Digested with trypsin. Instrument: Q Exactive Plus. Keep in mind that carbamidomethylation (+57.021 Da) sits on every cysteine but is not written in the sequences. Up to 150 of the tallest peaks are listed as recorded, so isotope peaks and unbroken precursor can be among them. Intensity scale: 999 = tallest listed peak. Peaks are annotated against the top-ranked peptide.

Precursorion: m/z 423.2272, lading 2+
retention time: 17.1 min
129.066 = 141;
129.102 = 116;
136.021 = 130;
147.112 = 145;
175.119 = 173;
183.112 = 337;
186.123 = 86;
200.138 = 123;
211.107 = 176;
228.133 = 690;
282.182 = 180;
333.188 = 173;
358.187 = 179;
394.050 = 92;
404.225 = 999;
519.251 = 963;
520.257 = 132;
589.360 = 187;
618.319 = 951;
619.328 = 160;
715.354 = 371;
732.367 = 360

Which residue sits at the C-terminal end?
Arginine, R.

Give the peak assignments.
y(1) +R = 175.119, y(3) +AS = 333.188, y(4) +A = 404.225, y(5) +D = 519.251, y(6) +V = 618.319, y(7) +N = 732.367, b(2) +LN = 228.133, b(2)-NH3 = 211.107, a(2) = 200.138, y(5) M+1 = 520.257, y(6) M+1 = 619.328

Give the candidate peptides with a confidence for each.
LNVDAASR, very high, 99%

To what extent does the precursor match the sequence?
A theoretical m/z of 423.2274 puts the error at -0.5 ppm.

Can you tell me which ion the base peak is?
mz=404.225; ion=y(4); description=the last 4 residues (AASR), charge 1+

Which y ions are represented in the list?
y1, y3, y4, y5, y6 and y7.